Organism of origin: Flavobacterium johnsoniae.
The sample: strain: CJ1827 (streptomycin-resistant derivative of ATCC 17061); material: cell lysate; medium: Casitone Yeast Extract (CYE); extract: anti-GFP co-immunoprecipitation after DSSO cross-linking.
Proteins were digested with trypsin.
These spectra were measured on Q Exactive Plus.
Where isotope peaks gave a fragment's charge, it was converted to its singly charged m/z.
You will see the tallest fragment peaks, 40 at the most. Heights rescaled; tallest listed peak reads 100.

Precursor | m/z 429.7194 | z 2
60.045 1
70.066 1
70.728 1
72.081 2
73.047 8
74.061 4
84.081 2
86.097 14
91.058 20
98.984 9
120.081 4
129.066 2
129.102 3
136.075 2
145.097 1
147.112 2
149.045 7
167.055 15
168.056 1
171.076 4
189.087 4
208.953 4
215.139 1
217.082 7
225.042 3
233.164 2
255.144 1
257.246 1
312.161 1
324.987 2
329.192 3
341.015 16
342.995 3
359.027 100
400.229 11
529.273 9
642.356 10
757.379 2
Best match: TDLEAGPR (99%)
Modified residues: none | Chemical formula: C35H59N11O14 | Explained intensity: 23% | Backbone bonds with an ion: 5 of 7 | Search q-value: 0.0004 | Measured neutral mass: 857.424 Da | Order taken from the database: G6-R8
Labelled peaks: 70.066 = imm. P; 74.061 = a1; 86.097 = imm. L/I; 189.087 = a2; 217.082 = b2; 255.144 = y2-NH3; 329.192 = y3; 400.229 = y4; 529.273 = y5; 642.356 = y6; 757.379 = y7